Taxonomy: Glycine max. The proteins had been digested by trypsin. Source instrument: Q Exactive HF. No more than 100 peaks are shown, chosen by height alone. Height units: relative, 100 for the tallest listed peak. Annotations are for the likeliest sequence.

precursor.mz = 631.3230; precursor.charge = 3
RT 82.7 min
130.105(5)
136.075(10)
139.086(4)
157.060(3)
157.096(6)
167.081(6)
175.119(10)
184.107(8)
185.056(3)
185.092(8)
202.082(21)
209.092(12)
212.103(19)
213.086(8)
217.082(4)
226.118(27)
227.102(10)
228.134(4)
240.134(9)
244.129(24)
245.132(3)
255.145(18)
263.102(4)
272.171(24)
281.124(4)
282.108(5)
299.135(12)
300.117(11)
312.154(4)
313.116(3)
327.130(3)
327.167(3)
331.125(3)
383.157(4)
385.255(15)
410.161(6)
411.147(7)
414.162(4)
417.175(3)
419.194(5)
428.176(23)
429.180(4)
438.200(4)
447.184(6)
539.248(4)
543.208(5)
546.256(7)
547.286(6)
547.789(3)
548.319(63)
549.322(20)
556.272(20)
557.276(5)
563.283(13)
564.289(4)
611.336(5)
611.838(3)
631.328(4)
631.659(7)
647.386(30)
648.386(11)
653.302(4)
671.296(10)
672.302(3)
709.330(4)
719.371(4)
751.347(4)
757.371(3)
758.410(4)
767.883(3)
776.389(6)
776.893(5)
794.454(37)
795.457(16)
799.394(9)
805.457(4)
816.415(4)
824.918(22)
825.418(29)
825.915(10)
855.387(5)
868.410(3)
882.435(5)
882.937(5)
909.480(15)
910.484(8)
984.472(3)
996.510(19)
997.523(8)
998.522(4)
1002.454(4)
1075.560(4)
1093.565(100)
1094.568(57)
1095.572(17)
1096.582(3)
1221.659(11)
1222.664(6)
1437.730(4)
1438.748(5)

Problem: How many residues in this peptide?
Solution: It contains 16 residues.

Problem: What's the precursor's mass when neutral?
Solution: 1890.947 Da, calculated as (m/z − 1.00728) × 3.

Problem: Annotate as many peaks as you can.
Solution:
175.119 y1
272.171 y2
385.255 y3
548.319 y4
647.386 y5
794.454 y6
909.480 y7
996.510 y8
1093.565 y9
547.286 y9^2
1221.659 y10
611.336 y10^2
1437.730 y12
719.371 y12^2
776.389 y13^2
824.918 y14^2
882.435 y15^2
244.129 b2
671.296 b6
799.394 b7
255.145 y2-NH3
1075.560 y9-H2O
767.883 y13-NH3^2
226.118 b2-H2O
227.102 b2-NH3
438.200 b4-NH3
157.096 PS-CO internal
167.081 PS-H2O internal
184.107 PN-CO internal
185.092 PS internal
202.082 NS internal
212.103 PN internal
213.086 DP internal
217.082 SE internal
263.102 DF internal
281.124 PNS-H2O internal
282.108 PSD-H2O internal
299.135 PNS internal
300.117 PSD internal
313.116 NSE-H2O internal
327.130 DPN internal
331.125 NSE internal
414.162 DPNS internal
428.176 PNSE internal
447.184 PSDF internal
546.256 PSDFV internal
556.272 PNSEK internal
136.075 imm. Y
245.132 b2 iso1
429.180 PNSE internal iso1
547.789 y9^2 iso1
549.322 y4 iso1
557.276 PNSEK internal iso1
611.838 y10^2 iso1
648.386 y5 iso1
672.302 b6 iso1
776.893 y13^2 iso1
795.457 y6 iso1
825.418 y14^2 iso1
825.915 y14^2 iso2
882.937 y15^2 iso1
910.484 y7 iso1
1094.568 y9 iso1
1095.572 y9 iso2
1096.582 y9 iso3
1222.664 y10 iso1

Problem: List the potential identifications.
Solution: KDPNSEKPSDFVYLPR, 99%